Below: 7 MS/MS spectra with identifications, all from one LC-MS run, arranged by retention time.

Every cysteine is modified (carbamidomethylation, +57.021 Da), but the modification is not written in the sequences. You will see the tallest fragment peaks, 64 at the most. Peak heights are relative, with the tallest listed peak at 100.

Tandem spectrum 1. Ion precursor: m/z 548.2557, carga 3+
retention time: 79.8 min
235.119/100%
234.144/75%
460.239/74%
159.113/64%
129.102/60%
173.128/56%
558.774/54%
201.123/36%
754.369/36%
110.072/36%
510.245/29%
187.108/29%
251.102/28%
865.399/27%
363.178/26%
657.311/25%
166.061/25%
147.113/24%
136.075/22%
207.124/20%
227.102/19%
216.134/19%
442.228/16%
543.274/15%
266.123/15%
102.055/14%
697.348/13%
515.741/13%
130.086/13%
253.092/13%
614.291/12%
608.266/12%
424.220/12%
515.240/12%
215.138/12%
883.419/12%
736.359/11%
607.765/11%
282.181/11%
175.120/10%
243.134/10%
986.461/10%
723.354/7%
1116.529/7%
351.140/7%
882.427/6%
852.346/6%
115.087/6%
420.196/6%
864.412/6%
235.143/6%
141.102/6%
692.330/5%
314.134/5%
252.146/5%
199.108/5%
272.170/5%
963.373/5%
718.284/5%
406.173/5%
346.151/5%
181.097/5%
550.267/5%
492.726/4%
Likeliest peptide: VSLEPHQGPGT(+79.97)PESK
Certainty: fairly confident
Mods: phosphorylation on T11; Precursor error: +3.2 ppm; Explained intensity: 75%; Stretches of unproven order: V1-S2, L3-E4, P5-Q7, G8-T11, P12-E13
Annotated peaks:
mz,ion
102.055,E immonium
110.072,H immonium
129.102,y1-18
130.086,y1-17
147.113,y1
159.113,a2
173.128,SL-28 internal
187.108,b2
199.108,EP-28 internal
201.123,SL internal
207.124,PH-28 internal
215.138,LE-28 internal
216.134,y2-18
227.102,EP internal
234.144,y2
235.119,PH internal
243.134,LE internal
266.123,HQ internal
282.181,b3-18
314.134,PES internal
363.178,PHQ internal
420.196,PHQG internal
442.228,y4-18
460.239,y4
510.245,y10-98^2+
543.274,y5-98
558.774,y11-98^2+
607.765,y11^2+
608.266,y11^2+ isotope
697.348,y7-98
723.354,y14-98^2+
754.369,y8-98
852.346,y8
882.427,y9-98
963.373,y9-17

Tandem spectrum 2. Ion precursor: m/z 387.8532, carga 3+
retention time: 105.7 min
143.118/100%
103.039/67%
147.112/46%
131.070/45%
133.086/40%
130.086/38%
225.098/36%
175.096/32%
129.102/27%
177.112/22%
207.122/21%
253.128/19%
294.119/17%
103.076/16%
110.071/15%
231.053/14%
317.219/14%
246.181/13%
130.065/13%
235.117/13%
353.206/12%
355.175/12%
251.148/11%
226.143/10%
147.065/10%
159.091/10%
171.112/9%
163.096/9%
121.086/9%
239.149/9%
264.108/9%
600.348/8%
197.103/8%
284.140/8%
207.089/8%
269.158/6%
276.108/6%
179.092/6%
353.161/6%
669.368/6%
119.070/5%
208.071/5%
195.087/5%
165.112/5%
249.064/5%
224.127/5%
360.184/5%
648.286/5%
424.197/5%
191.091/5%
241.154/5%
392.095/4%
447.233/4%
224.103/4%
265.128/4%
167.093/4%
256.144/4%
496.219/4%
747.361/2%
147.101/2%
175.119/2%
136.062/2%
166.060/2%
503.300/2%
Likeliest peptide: GLSHS(+79.97)PWAVK
Certainty: fairly confident
Runners-up: GLS(+79.97)HSPWAVK [doubtful]
Too few site-determining ions to place the modification firmly.
Mods: phosphorylation on S5; Precursor error: -0.2 ppm; Explained intensity: 36%; From protein: Lymphokine-activated killer T-cell-originated protein kinase (PBK, Q96KB5); Stretches of unproven order: G1-L2, S3-S5
Annotated peaks (best match):
mz,ion
110.071,H immonium
129.102,y1-18
130.086,y1-17
143.118,a2
147.112,y1
159.091,W immonium
171.112,b2
246.181,y2
317.219,y3
355.175,PWA internal
392.095,SHS(+79.97) internal
447.233,y8-98^2+
496.219,y8^2+
503.300,y4
600.348,y5
669.368,y6-98
747.361,b7-98

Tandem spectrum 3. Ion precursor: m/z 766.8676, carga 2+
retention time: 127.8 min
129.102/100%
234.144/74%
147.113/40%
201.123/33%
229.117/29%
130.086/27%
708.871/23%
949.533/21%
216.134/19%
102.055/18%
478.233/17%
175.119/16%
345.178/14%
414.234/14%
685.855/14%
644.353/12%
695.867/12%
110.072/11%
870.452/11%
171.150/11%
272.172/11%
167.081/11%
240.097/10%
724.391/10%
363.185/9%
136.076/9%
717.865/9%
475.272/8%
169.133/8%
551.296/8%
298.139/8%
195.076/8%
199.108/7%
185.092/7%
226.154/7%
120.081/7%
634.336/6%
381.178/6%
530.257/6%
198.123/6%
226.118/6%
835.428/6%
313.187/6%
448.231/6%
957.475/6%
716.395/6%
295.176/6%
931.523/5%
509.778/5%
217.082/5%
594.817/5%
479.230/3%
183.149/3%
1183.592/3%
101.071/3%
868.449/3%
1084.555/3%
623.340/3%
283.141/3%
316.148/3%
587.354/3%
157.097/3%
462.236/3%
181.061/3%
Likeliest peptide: VESTS(+79.97)PKTFLESK
Certainty: fairly confident
Mods: phosphorylation on S5; Precursor error: +2.3 ppm; Explained intensity: 59%; From protein: Lysine-specific demethylase 5C (KDM5C, P41229); Stretches of unproven order: V1-E2, T4-S5, P6-K7, F9-L10
Annotated peaks:
mz,ion
102.055,E immonium
120.081,F immonium
129.102,y1-18
130.086,y1-17
147.113,y1
201.123,a2
216.134,y2-18
217.082,ES internal
226.154,PK internal
229.117,b2
234.144,y2
298.139,b3-18
316.148,b3
345.178,y3-18
363.185,y3
475.272,y8^2+
509.778,y9-98^2+
587.354,PKTFL internal
623.340,y5
716.395,PKTFLE internal
717.865,p-98^2+
724.391,y6
931.523,y8-18
949.533,y8

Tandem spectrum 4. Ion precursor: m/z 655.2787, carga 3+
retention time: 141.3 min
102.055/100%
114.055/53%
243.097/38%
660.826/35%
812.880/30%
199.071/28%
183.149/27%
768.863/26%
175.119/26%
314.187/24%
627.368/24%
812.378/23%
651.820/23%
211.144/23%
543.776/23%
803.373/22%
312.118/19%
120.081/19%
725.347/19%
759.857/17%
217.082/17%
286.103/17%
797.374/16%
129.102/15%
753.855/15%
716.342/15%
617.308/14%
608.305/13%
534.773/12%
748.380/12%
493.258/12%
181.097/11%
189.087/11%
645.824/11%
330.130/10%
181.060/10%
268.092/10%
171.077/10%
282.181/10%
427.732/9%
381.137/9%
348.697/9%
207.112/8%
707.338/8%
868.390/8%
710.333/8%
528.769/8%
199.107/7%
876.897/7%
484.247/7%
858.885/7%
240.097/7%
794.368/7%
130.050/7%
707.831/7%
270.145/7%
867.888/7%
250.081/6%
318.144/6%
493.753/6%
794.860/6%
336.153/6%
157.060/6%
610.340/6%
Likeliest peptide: (+42.01)-AESSESFTMASS(+79.97)PAQRR
Certainty: fairly confident
Mods: acetylation on the N-terminus and phosphorylation on S12; Precursor error: -0.0 ppm; Explained intensity: 53%; From protein: DNA replication licensing factor MCM2 (MCM2, P49736); Stretches of unproven order: S4-S11, P13-R16
Annotated peaks:
mz,ion
102.055,E immonium
114.055,b1
120.081,F immonium
175.119,y1
243.097,b2
312.118,b3-18
314.187,y5^2+
318.144,SFT-18 internal
330.130,b3
336.153,SFT internal
348.697,y6-98^2+
427.732,y8-98^2+
493.258,y9-98^2+
543.776,y10-98^2+
610.340,y5-17
617.308,y11-98^2+
627.368,y5
660.826,y12-98^2+
725.347,y13-98^2+
768.863,y14-98^2+
794.368,y6
812.378,y15-98^2+
812.880,y15-98^2+ isotope
876.897,y16-98^2+

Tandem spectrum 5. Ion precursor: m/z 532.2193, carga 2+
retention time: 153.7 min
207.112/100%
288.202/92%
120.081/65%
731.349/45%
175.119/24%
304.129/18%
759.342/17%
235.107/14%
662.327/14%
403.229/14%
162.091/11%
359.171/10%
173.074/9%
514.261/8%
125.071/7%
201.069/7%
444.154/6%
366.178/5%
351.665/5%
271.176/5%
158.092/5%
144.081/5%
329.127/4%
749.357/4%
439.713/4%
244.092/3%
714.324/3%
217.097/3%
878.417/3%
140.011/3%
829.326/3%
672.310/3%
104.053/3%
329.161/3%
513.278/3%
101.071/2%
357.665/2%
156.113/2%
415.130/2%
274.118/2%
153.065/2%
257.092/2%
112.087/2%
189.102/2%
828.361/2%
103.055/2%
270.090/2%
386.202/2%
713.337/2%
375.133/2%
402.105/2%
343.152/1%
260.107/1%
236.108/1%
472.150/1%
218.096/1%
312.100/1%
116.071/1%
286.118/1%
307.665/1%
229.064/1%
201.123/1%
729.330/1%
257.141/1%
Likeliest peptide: SFS(+79.97)MQDLR
Certainty: confident
Mods: phosphorylation on S3; Precursor error: +3.3 ppm; Explained intensity: 77%; From protein: Receptor expression-enhancing protein 4 (REEP4, Q9H6H4); Stretches of unproven order: S1-F2, M4-Q5
Annotated peaks:
mz,ion
101.071,Q immonium
104.053,M immonium
112.087,R-17 immonium
120.081,F immonium
158.092,y1-17
175.119,y1
207.112,a2
217.097,b2-18
235.107,b2
236.108,b2 isotope
244.092,QD internal
257.141,y4-18^2+
260.107,MQ internal
271.176,y2-17
288.202,y2
304.129,b3-98
366.178,y6-98^2+
375.133,MQD internal
386.202,y3-17
402.105,b3
403.229,y3
439.713,y7-98^2+
513.278,y4-18
514.261,y4-17
662.327,y5
731.349,y6-98
829.326,y6
878.417,y7-98

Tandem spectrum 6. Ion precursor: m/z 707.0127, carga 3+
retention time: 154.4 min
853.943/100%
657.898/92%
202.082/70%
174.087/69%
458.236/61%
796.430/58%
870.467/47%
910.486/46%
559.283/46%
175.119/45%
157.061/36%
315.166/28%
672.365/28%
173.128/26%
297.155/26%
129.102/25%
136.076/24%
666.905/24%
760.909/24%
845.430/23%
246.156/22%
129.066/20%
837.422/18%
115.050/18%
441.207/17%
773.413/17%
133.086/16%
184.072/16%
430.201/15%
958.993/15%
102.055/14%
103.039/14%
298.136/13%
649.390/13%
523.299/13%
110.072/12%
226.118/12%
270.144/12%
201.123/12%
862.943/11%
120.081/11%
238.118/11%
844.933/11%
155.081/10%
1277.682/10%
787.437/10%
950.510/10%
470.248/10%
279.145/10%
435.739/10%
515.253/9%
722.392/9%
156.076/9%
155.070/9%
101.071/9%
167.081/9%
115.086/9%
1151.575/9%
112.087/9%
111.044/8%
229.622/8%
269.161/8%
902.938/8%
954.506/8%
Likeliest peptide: NSLDASRPAGLS(+79.97)PTLTPGER
Certainty: fairly confident
Mods: phosphorylation on S12; Precursor error: +2.6 ppm; Explained intensity: 63%; From protein: Transcription cofactor vestigial-like protein 4 (VGLL4, Q14135); Stretches of unproven order: N1-S2, D4-S12, P17-E19
Annotated peaks:
mz,ion
101.071,AG-28 internal
102.055,E immonium
112.087,R-17 immonium
129.066,AG internal
155.081,PG internal
173.128,SL-28 internal
174.087,a2
175.119,y1
184.072,b2-18
201.123,SL internal
202.082,b2
226.118,PAG internal
229.622,y4^2+
297.155,b3-18
298.136,b3-17
315.166,b3
430.201,DASR internal
435.739,y8^2+
441.207,y4-17
458.236,y4
470.248,y9-98^2+
559.283,y5
672.365,y6
760.909,y15-98^2+
773.413,y7
796.430,y16-98^2+
853.943,y17-98^2+
870.467,y8
902.938,y17^2+
910.486,y18-98^2+
1151.575,b12-98
1277.682,y13-98

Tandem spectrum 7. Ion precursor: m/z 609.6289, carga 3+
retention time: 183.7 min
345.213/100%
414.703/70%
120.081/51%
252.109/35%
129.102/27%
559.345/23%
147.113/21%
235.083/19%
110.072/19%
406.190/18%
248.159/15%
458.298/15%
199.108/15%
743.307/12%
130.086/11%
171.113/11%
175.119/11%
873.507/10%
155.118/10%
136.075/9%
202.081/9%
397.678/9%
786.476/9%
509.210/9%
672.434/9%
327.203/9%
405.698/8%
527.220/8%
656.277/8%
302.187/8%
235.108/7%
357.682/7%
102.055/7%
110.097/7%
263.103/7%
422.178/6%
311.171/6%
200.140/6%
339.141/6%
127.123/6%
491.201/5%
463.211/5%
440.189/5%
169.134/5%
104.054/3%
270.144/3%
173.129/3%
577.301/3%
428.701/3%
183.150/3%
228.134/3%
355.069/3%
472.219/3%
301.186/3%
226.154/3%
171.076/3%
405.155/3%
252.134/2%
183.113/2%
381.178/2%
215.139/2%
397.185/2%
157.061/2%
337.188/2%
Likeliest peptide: NHSTSFS(+79.97)LSNLTLPTK
Certainty: fairly confident
Runners-up: NHSTS(+79.97)FSLSNLTLPTK [doubtful]
Too few site-determining ions to place the modification firmly.
Mods: phosphorylation on S7; Precursor error: +2.0 ppm; Explained intensity: 67%; From protein: MAP kinase-activating death domain protein (MADD, Q8WXG6); Stretches of unproven order: N1-H2, S7-L8
Annotated peaks (best match):
mz,ion
110.072,H immonium
120.081,F immonium
129.102,y1-18
130.086,y1-17
147.113,y1
171.113,PT-28 internal
199.108,PT internal
200.140,NL-28 internal
202.081,SN internal
215.139,LT internal
228.134,NL internal
235.083,b2-17
235.108,SF internal
248.159,y2
252.109,b2
327.203,y3-18
339.141,b3
345.213,y3
422.178,b4-18
428.701,b8-98^2+
440.189,b4
458.298,y4
472.219,b9-98^2+
509.210,b5-18
527.220,b5
559.345,y5
577.301,y10^2+
656.277,b6-18
672.434,y6
743.307,b7-98
786.476,y7
873.507,y8

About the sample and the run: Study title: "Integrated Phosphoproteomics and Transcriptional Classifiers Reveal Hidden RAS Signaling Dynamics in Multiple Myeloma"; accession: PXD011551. The sample comes from Homo sapiens. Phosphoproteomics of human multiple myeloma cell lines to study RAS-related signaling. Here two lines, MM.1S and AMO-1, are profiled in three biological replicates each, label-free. Sample details: health: multiple myeloma; strain: AMO-1; extract: phosphopeptide enrichment (Fe3+-IMAC). Enzymatic digestion was performed using trypsin. Fragmentation was carried out by HCD, with Q Exactive Plus as the instrument.